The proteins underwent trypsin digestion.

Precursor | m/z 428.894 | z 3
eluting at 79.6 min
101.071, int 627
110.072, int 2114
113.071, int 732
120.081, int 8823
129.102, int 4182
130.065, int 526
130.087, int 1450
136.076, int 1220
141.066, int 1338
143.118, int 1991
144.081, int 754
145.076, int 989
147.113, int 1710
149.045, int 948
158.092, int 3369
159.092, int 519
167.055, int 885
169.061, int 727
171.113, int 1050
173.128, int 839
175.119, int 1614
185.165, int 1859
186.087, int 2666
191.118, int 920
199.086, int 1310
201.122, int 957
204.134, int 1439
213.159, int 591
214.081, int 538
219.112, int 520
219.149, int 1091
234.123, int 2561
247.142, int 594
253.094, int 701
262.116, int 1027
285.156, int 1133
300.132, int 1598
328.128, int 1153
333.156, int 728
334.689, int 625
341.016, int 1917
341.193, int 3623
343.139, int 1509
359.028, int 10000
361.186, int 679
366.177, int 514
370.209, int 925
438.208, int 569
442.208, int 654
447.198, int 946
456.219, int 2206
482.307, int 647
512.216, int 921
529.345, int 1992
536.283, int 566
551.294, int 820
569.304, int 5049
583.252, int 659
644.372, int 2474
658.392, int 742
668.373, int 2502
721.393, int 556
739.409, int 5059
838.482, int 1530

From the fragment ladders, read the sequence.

Taking the precursor at m/z 428.894 with its charge of 3+, we get a neutral mass of 1283.660 Da.

y ladder, starting at 19.018 for water plus a proton, read from the C-terminus:
y1 147.113: +128.095 = K
y2 204.134: +57.021 = G
y3 341.193: +137.059 = H
y4 456.219: +115.026 = D
y5 569.304: +113.085 = L/I
y6 668.373: +99.069 = V
y7 739.409: +71.036 = A
y8 838.482: +99.073 = V
MH+ - last y ion: 446.19 = unidentified residues

The b series is read from the N-terminus and starts from a proton (1.007):
b2 186.087: +185.080 = a mass that would fit A + N, or G + Q
b3 300.132: +114.045 = N
b4 447.198: +147.066 = F

Combined: [185.080]NFVAVLDHGK. These steps give only the mass of each gap. L stands for leucine or isoleucine, which have the same mass.

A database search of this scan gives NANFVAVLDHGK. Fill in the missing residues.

- NA: calculated 185.080, observed 185.080
Peptide mass: 1283.662 Da (calculated).

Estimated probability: 99%
Interpreted peaks: 110.072 = imm(H), 120.081 = imm(F), 129.102 = y1-H2O, 130.087 = y1-NH3, 143.118 = int(VA-CO), 147.113 = y1, 158.092 = a2, 169.061 = b2-NH3, 171.113 = int(VA), 185.165 = int(VL-CO), 186.087 = b2, 204.134 = y2, 213.159 = int(VL), 219.149 = int(FV-CO), 234.123 = int(NF-CO), 247.142 = int(FV), 253.094 = int(DH), 262.116 = int(NF), 285.156 = y5²⁺, 300.132 = b3, 333.156 = int(ANF), 334.689 = y6²⁺, 341.193 = y3, 361.186 = int(NFV), 366.177 = int(LDH), 370.209 = y7²⁺, 438.208 = y4-H2O, 447.198 = b4, 456.219 = y4, 551.294 = y5-H2O, 569.304 = y5, 668.373 = y6, 721.393 = y7-H2O, 739.409 = y7, 838.482 = y8